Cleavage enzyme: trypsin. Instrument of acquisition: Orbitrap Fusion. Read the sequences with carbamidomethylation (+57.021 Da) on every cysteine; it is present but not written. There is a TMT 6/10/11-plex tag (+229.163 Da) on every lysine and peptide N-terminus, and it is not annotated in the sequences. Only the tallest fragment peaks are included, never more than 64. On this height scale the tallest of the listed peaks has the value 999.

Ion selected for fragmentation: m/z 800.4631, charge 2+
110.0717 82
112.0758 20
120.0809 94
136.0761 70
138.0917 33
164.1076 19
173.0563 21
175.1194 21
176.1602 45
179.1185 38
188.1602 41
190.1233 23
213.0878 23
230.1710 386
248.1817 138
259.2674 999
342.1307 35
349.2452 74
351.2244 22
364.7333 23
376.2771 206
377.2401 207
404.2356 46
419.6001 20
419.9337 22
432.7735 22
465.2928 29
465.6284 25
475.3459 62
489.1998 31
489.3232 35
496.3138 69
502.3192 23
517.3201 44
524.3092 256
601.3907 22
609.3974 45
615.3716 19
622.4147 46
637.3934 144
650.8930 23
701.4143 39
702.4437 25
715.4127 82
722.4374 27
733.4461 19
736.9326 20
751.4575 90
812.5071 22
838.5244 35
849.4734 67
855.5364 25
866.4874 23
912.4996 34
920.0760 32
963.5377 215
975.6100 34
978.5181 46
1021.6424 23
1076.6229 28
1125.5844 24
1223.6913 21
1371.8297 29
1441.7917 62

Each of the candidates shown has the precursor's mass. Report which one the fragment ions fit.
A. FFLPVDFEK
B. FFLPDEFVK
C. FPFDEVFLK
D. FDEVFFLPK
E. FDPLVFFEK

Select B (FFLPDEFVK).

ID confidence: high
Assignments:
cleaved tag	230.1710
b2	524.3092
y6	963.5377
b1	377.2401
y1	376.2771
b3	637.3934
imm F	120.0809
y4	751.4575
a1	349.2452
a2	496.3138
b5	849.4734
y2	475.3459
b6	978.5181
y3	622.4147
a3	609.3974
int PDE	342.1307
int PDEF	489.1998
y7	1076.6229
b7	1125.5844
y5	866.4874
y8	1223.6913
y4-H2O	733.4461